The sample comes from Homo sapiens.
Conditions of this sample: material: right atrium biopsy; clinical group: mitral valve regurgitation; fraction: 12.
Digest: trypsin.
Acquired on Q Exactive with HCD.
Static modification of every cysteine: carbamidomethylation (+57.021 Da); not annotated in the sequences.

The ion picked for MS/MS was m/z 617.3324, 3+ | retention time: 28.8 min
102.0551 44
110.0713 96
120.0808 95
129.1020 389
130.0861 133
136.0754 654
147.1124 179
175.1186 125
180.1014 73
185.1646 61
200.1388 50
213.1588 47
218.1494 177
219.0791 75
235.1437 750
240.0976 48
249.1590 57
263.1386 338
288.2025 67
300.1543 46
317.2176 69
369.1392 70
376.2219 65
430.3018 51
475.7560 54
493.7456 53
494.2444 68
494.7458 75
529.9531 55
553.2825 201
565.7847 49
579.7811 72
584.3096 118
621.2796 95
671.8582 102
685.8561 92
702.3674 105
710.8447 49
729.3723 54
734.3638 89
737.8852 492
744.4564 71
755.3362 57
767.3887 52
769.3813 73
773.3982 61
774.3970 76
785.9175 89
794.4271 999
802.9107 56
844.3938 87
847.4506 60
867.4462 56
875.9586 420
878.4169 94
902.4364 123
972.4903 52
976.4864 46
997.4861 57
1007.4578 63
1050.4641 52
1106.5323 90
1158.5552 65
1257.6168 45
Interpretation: VYLACRDVEKGELVAK (confident, 99%)
Chemical formula: C81H136N22O25S
Calculated monoisotopic mass: 1848.9768 Da
Precursor error: -0.8 ppm
Bonds covered: 10 of 15
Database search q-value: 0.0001
Species: Homo sapiens
Precursor neutral mass: 1848.975 Da
Order taken from the database: C5-D7, V8-E9, K10-E12
Explained peaks: y1 (147.1124), y2 (218.1494), y3 (317.2176), y4 (430.3018), y7 (744.4564), y12 2+ (702.3674), y13 2+ (737.8852), y14 2+ (794.4271), y14 3+ (529.9531), y15 2+ (875.9586), y15 3+ (584.3096), b2 (263.1386), b3 (376.2219), b7 (878.4169), b9 (1106.5323), b12 2+ (710.8447), b13 2+ (767.3887), y1-H2O (129.1020), y1-NH3 (130.0861), y2-H2O (200.1388), y13-NH3 2+ (729.3723), y14-NH3 2+ (785.9175), y15-NH3 2+ (867.4462), a2 (235.1437), internal LV-CO (185.1646), internal LV (213.1588), internal GEL (300.1543), immonium E (102.0551), immonium Y (136.0754)